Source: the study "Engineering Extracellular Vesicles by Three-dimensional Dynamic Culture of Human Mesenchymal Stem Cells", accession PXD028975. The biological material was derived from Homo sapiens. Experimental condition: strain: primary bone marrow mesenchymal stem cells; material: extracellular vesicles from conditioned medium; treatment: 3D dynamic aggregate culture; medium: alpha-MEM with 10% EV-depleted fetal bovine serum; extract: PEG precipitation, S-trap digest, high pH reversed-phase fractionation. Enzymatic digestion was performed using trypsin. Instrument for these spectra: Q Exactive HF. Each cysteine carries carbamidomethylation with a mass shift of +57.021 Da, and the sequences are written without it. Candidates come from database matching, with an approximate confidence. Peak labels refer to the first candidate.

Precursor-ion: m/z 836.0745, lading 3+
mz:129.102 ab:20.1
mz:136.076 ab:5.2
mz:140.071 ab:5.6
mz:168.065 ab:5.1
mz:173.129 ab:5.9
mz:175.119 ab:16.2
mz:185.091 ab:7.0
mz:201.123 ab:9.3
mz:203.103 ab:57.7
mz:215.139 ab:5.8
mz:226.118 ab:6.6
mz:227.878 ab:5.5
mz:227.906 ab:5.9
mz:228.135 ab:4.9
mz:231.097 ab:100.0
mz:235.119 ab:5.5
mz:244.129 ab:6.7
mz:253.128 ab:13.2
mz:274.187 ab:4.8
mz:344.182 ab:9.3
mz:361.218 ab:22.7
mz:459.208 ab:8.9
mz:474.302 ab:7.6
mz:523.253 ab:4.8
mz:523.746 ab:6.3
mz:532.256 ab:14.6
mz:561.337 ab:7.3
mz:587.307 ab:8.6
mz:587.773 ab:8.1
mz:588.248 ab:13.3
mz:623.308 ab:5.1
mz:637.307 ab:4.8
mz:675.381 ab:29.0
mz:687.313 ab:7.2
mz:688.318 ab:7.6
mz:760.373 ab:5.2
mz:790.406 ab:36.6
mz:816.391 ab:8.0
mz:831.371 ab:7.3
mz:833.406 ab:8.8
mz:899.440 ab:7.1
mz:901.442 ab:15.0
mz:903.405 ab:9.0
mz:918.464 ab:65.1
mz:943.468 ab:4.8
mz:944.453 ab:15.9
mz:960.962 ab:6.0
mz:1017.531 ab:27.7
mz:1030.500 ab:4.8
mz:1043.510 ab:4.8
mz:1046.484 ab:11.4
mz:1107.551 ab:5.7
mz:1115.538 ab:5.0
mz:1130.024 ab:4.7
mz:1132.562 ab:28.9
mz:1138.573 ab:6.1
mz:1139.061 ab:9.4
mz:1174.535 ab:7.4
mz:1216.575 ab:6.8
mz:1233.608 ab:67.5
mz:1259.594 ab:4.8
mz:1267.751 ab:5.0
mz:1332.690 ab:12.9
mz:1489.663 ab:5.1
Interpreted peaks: 675.381 (y6) | 790.406 (y7 +D) | 918.464 (y8 +Q) | 1017.531 (y9 +V) | 1132.562 (y10 +D) | 1233.608 (y11 +T) | 1332.690 (y12 +V) | 1138.573 (y20++) | 231.097 (b2 +TE) | 344.182 (b3 +I) | 459.208 (b4 +D) | 587.307 (b5 +K) | 899.440 (b8 +PSQ) | 1046.484 (b9 +M[Oxidation]) | 523.746 (b9++) | 1174.535 (b10 +Q) | 587.773 (b10++) | 637.307 (b11++ +V) | 1489.663 (b13 +TD) | 129.102 (y1-H2O) | 901.442 (y8-NH3) | 1115.538 (y10-NH3) | 1216.575 (y11-NH3) | 903.405 (y16-NH3++) | 1130.024 (y20-NH3++) | 203.103 (a2) | 173.129 (internal VT-CO) | 185.091 (internal PS) | 201.123 (internal VT) | 228.135 (internal QV) | 244.129 (internal DK) | 588.248 (internal PSQM[Oxidation]Q) | 687.313 (internal PSQM[Oxidation]QV)
Matches:
#1 TEIDKPSQM[Oxidation]QVTDVQDNSIS[Formyl]VK (likely, 65%)
#2 TEIDKPSQM[Oxidation]QVTDVQDNS[Formyl]ISVK (long shot, 20%)
Organism: Homo sapiens; Precursor neutral mass: 2505.202 Da